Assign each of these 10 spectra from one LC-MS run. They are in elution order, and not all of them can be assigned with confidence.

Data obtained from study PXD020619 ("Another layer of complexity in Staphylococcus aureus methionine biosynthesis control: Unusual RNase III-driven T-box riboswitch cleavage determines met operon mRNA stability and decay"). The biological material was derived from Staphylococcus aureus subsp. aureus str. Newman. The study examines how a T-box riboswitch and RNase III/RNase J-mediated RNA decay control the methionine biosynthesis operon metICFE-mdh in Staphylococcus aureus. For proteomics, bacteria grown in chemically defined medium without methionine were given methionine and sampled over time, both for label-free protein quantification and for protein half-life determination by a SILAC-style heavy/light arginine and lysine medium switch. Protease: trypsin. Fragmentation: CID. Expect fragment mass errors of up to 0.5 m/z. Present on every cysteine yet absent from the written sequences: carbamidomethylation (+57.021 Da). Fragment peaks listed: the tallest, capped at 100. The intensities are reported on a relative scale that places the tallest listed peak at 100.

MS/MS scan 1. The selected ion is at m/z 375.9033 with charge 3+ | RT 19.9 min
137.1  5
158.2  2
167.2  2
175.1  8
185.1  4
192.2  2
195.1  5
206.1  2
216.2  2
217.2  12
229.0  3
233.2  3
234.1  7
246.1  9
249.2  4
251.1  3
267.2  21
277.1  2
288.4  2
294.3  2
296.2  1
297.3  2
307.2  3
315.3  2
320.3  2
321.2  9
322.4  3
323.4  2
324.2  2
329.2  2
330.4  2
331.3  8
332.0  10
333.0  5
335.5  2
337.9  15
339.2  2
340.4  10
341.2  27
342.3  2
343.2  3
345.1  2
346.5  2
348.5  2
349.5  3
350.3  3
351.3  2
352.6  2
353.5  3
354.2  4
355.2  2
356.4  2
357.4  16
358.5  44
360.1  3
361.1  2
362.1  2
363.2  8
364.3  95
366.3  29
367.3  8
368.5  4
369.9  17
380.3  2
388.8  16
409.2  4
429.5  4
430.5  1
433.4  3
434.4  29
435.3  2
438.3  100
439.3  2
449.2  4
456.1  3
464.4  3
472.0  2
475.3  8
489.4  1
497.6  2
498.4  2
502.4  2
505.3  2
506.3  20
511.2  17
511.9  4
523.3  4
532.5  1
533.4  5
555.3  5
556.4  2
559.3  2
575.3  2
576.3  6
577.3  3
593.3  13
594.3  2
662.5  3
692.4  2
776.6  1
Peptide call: NK(+8.01)VNEVIK(+8.01)R(+10.01) (99%)
Peak assignments: 185.1 (y1); 251.1 (b2); 267.2 (y4++); 321.2 (y2); 332.0 (y5++); 337.9 (b6-H2O++ or y8+++); 388.8 (y6++); 434.4 (y3); 435.3 (y3 13C); 438.3 (y7++); 464.4 (b4); 506.3 (y8++); 533.4 (y4); 593.3 (b5); 594.3 (b5 13C); 662.5 (y5); 692.4 (b6)

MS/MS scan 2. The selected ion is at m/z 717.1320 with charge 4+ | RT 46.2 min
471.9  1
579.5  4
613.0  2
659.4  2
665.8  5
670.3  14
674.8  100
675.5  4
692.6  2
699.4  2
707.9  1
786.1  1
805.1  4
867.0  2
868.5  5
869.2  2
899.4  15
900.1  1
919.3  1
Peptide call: VAPWGTQSTTTPTTPSK(+8.01)PTTPSK(+8.01)PSTGK(+8.01) (40%)
Peak assignments: 579.5 (y17+++); 613.0 (y18+++); 670.3 (y13++); 674.8 (y20-H2O+++ or y20-NH3+++); 805.1 (y24+++); 868.5 (y17++); 899.4 (y26+++)

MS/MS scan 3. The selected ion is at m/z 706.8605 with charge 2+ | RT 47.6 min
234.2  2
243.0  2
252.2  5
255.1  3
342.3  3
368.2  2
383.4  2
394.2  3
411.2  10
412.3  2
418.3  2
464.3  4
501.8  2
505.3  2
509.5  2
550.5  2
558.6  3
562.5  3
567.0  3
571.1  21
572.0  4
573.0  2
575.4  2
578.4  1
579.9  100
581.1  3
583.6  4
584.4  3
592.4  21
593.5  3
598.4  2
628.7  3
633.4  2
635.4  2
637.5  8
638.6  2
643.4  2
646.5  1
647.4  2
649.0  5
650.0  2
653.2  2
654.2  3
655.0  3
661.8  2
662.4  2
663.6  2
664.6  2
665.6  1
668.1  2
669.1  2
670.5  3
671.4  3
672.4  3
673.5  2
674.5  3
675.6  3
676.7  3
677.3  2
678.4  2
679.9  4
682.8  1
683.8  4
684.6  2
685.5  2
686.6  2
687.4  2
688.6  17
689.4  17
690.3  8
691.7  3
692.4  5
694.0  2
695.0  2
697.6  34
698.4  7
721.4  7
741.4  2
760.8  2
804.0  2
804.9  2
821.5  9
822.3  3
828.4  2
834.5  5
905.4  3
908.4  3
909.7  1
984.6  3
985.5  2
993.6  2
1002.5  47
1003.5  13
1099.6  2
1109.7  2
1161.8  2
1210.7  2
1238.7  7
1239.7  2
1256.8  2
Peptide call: (+26.02)-LDRPAIESSNER (85%)
Peak assignments: 255.1 (b2); 394.2 (b3-NH3); 411.2 (b3); 412.3 (b3 13C); 501.8 (y9++); 562.5 (b5-NH3); 571.1 (y10-H2O++); 579.9 (y10++); 592.4 (y5); 593.5 (y5 13C); 674.5 (b6-H2O); 692.4 (b6); 697.6 (precursor-H2O++); 721.4 (y6); 821.5 (b7); 822.3 (b7 13C); 834.5 (y7); 905.4 (y8); 908.4 (b8); 1002.5 (y9); 1003.5 (y9 13C); 1238.7 (b11); 1239.7 (b11 13C)

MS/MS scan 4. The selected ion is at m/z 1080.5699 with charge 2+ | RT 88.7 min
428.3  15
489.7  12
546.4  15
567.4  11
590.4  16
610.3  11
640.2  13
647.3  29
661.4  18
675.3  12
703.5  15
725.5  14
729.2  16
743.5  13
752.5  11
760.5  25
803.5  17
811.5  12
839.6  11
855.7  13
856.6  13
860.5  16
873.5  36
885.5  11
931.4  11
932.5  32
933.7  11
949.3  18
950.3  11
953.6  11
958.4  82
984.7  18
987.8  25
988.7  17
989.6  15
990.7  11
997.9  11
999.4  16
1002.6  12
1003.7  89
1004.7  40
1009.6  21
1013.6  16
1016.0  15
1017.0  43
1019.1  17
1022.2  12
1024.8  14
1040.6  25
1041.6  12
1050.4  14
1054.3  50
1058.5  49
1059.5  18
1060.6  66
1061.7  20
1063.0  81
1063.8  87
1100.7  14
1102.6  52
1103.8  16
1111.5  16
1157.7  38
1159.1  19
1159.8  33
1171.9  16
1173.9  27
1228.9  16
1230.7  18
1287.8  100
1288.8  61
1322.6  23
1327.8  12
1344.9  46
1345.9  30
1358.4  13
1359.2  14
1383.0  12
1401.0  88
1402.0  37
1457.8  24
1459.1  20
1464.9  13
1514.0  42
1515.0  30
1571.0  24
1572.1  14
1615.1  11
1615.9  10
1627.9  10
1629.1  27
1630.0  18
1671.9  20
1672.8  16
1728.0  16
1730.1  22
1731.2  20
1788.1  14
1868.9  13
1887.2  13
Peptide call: unidentified

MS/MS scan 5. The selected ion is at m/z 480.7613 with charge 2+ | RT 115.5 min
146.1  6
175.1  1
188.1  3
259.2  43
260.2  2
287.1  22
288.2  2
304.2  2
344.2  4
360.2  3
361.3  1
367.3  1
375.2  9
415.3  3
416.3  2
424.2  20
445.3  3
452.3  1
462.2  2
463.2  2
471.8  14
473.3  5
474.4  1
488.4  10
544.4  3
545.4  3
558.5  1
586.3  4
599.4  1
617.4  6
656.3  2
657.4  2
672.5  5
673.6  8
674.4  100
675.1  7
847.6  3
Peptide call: unknown

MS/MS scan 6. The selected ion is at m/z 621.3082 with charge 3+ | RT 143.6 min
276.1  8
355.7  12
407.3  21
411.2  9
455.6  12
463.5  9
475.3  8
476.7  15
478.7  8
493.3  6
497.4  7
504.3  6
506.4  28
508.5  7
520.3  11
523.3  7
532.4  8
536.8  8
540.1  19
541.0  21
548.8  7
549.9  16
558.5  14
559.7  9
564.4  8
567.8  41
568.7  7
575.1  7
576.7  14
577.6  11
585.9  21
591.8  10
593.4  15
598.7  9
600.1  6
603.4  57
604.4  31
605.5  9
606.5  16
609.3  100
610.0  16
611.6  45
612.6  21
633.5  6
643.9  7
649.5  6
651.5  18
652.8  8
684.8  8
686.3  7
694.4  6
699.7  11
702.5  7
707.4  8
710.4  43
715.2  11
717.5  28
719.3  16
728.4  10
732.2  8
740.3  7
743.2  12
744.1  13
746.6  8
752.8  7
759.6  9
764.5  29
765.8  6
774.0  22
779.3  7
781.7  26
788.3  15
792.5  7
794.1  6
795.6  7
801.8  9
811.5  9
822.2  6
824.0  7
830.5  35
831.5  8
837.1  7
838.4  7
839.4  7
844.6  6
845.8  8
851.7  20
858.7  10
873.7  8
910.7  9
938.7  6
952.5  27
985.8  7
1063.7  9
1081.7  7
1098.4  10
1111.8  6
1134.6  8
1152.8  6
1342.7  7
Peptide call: (+26.02)-ASLIEAVAETSDELMEK (80%)
Peak assignments: 276.1 (y2); 407.3 (y3); 411.2 (b4); 476.7 (y8++); 506.4 (b10++); 520.3 (y4); 549.9 (b11++); 567.8 (y10-H2O++); 593.4 (b6-H2O); 611.6 (b6); 612.6 (b6 13C); 649.5 (y5); 710.4 (b7); 728.4 (b14++); 764.5 (y6); 781.7 (b8); 794.1 (b15++); 830.5 (y15-H2O++); 851.7 (y7); 858.7 (b16++); 910.7 (b9); 952.5 (y8); 1081.7 (y9); 1152.8 (y10); 1342.7 (b13)

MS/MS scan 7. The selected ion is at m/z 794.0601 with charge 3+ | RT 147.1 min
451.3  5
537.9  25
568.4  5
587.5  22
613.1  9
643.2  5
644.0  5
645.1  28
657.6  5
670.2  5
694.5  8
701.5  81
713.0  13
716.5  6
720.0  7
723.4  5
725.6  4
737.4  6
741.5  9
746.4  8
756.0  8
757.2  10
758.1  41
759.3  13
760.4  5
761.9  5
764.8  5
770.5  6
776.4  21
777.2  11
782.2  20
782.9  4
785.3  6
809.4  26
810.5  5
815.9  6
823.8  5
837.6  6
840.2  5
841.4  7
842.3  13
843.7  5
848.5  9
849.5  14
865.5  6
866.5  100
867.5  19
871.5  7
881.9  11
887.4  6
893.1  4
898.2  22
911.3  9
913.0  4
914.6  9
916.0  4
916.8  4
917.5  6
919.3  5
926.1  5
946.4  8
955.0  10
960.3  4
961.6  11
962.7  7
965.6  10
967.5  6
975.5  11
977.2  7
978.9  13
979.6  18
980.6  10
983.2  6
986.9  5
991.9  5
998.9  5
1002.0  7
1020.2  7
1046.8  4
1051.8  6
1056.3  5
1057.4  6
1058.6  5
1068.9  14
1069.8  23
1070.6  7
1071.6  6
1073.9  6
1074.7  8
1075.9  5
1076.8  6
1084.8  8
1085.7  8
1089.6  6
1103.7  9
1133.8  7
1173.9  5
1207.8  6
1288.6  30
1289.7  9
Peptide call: (+26.02)-ALGFSSDQEIVDLLGDNEYLR (30%)
Peak assignments: 451.3 (y3); 537.9 (b10++); 587.5 (b11++); 645.1 (b12++ or y11-H2O++); 694.5 (y5); 701.5 (b13++); 758.1 (b14++); 809.4 (y6); 810.5 (y6 13C); 848.5 (y7-H2O); 849.5 (y7-NH3); 866.5 (y7); 867.5 (y7 13C); 961.6 (b9 or y8-H2O); 965.6 (b18++); 979.6 (y8); 980.6 (y8 13C); 1103.7 (b20++); 1207.8 (y10); 1288.6 (b12); 1289.7 (b12 13C)

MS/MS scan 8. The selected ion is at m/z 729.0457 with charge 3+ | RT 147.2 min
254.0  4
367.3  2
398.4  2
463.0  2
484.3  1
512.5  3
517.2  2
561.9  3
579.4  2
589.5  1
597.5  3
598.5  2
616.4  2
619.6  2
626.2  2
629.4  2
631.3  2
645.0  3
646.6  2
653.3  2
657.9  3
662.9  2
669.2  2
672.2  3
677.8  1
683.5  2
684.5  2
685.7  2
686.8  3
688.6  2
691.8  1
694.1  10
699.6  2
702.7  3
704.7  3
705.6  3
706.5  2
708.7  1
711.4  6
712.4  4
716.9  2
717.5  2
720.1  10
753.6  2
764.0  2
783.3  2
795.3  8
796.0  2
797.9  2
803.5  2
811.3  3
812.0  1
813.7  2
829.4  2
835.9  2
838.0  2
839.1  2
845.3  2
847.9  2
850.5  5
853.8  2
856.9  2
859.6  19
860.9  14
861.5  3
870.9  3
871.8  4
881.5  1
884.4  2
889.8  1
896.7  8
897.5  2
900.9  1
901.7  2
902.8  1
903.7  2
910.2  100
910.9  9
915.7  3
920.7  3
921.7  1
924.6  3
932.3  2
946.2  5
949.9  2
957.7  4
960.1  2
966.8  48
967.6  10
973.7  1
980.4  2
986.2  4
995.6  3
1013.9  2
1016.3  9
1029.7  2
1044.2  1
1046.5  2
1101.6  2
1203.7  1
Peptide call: (+26.02)-AGVITESEVQEIIDHFIMK (85%)
Peak assignments: 254.0 (b3); 367.3 (b4); 686.8 (y11++); 795.3 (b8-H2O or y13++); 859.6 (y14++); 910.2 (y15++); 966.8 (y16++); 1016.3 (y8 or y17++)

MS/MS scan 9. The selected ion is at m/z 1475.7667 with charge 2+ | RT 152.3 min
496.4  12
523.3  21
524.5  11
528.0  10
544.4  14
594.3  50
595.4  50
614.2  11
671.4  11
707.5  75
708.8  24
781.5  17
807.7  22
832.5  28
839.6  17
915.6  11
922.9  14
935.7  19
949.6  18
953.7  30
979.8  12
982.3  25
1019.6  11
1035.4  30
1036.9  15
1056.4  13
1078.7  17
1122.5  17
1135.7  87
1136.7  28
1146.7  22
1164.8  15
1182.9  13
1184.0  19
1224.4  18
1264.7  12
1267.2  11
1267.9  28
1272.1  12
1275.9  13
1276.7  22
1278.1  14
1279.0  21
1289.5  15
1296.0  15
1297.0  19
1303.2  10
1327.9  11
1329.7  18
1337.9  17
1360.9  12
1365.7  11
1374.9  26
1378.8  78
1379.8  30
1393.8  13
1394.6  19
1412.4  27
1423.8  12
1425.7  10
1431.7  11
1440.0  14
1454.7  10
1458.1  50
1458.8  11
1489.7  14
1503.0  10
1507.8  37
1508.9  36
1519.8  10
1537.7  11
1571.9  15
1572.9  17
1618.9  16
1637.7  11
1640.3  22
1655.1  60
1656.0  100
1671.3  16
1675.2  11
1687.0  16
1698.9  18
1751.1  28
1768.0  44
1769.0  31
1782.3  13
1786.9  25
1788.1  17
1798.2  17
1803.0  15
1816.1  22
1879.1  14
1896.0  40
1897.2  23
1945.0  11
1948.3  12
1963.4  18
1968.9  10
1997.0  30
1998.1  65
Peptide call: ILATDVLNLTQLFENEGEEILAFSNR isolated at M+1 (98%)
Peak assignments: 496.4 (b5-H2O); 523.3 (y4); 594.3 (y5); 595.4 (b6-H2O); 707.5 (y6); 935.7 (b9-H2O); 949.6 (y8); 953.7 (b9); 1078.7 (y9); 1135.7 (y10); 1136.7 (y10 13C); 1164.8 (b11-H2O); 1182.9 (b11); 1264.7 (y11); 1267.9 (a12); 1296.0 (b12); 1378.8 (y12); 1379.8 (y12 13C); 1507.8 (y13); 1508.9 (y13 13C); 1571.9 (b14); 1572.9 (b14 13C); 1655.1 (y14); 1768.0 (y15); 1769.0 (y15 13C); 1896.0 (y16); 1897.2 (y16 13C); 1997.0 (y17)

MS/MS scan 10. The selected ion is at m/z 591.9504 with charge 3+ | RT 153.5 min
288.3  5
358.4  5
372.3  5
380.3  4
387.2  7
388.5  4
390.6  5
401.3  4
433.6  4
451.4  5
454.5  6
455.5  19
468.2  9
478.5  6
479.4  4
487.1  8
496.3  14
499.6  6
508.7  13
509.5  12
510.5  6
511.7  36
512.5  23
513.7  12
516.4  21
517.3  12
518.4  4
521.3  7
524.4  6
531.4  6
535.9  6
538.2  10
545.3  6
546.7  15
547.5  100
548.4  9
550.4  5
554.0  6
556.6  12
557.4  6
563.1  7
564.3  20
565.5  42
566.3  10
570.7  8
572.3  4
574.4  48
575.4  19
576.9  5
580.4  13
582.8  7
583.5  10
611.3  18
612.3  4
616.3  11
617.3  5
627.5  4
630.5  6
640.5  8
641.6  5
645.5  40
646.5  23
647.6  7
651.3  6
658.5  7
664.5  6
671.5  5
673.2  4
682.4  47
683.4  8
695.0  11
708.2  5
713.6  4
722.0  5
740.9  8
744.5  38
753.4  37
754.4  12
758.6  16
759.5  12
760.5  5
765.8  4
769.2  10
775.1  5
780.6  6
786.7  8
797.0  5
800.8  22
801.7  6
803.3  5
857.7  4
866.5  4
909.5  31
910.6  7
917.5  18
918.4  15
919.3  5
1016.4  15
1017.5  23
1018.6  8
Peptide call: (+26.02)-MDDEVWDVLEEVIR (35%)
Peak assignments: 288.3 (y2); 508.7 (b8++); 516.4 (y4); 565.5 (b9++); 616.3 (b5); 617.3 (b5 13C); 645.5 (y5); 758.6 (y6); 800.8 (b13++ or y13-NH3++); 917.5 (b7); 1016.4 (b8)